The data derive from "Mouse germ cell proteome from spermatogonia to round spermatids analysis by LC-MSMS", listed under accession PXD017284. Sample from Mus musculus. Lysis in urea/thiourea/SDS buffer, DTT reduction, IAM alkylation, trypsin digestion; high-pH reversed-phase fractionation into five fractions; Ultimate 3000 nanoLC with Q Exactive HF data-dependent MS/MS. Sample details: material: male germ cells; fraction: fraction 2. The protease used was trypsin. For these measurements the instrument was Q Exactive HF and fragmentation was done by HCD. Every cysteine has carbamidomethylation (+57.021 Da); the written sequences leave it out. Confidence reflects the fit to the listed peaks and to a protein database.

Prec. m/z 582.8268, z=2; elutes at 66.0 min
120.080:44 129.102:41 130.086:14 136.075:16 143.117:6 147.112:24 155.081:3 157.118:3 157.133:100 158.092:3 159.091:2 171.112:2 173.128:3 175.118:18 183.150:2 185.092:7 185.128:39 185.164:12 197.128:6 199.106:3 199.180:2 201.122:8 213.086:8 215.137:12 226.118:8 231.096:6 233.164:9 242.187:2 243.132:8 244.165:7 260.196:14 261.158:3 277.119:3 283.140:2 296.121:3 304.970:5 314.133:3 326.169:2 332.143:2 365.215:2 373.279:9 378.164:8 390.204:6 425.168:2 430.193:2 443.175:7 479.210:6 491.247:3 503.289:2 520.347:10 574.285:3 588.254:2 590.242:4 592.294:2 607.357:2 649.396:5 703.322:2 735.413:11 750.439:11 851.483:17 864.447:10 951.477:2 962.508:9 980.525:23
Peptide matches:
- ALETTEFLLK - near certain
Elemental formula: C54H89N11O17
Theoretical neutral mass: 1163.6438 Da
Precursor mass error: -4.1 ppm
Share of listed intensity explained: 71%
Bond coverage: 7 of 9
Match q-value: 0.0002
Taxon: Mus musculus
Neutral mass: 1163.639 Da
Order taken from the database: A1-L2, T5-E6
What each peak is: 147.112 y1, 260.196 y2, 373.279 y3, 520.347 y4, 750.439 y6, 851.483 y7, 980.525 y8, 185.128 b2, 129.102 y1-H2O, 130.086 y1-NH3, 242.187 y2-H2O, 962.508 y8-H2O, 157.133 a2, 213.086 int(ET-H2O), 215.137 int(LE-CO), 231.096 int(ET), 233.164 int(FL-CO), 243.132 int(LE), 261.158 int(FL), 277.119 int(EF), 314.133 int(ETT-H2O), 332.143 int(ETT), 378.164 int(TEF), 390.204 int(EFL), 479.210 int(TTEF), 491.247 int(TEFL), 120.080 immonium F